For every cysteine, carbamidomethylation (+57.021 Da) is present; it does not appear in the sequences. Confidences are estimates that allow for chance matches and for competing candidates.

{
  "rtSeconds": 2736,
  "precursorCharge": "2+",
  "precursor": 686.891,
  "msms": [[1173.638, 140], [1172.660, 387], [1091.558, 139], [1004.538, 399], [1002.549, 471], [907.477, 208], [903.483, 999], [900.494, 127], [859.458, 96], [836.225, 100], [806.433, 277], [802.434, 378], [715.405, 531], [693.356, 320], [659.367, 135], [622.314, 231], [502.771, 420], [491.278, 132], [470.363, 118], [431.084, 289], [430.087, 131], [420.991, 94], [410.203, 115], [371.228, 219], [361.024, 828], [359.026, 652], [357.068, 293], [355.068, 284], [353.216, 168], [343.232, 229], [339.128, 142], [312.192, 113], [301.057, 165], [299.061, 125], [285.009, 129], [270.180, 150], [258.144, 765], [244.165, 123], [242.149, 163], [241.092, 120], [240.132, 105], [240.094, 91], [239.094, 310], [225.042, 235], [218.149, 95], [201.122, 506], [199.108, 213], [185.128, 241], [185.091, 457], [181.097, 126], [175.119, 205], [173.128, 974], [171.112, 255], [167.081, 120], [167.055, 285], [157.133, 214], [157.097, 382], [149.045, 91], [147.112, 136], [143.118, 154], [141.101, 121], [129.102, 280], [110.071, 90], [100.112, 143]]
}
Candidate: TVGLVTSPTGSVVR, confident
Chemical formula: C59H105N17O20; Matched intensity: 36%; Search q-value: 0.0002; From protein: Exodeoxyribonuclease 7 large subunit (xseA, A0A0K2GHV3); Organism: Nitrospira moscoviensis
Ions assigned:
903.483  y9
173.128  a2
258.144  b3
715.405  y7
201.122  b2
1002.549  y10
1172.660  y12
802.434  y8
343.232  a4
371.228  b4
175.119  y1
353.216  b4-H2O
270.180  int. VGL
240.132  b3-H2O

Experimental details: The sample under study is from Nitrospira moscoviensis. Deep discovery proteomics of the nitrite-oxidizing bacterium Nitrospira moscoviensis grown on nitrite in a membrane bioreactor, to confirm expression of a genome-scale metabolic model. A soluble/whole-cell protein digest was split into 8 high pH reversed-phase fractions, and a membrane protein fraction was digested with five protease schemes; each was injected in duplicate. Experimental condition: run type: fraction series; strain: M-1; genome: NZ_CP011801.1; material: cells; medium: NOB mineral salts medium with nitrite; setting: membrane bioreactor, steady state; extract: soluble protein fraction, high pH reversed-phase fractionated; fraction: high pH fraction 5. The protein sample was treated with trypsin for digestion. The mass spectrometer was Q Exactive.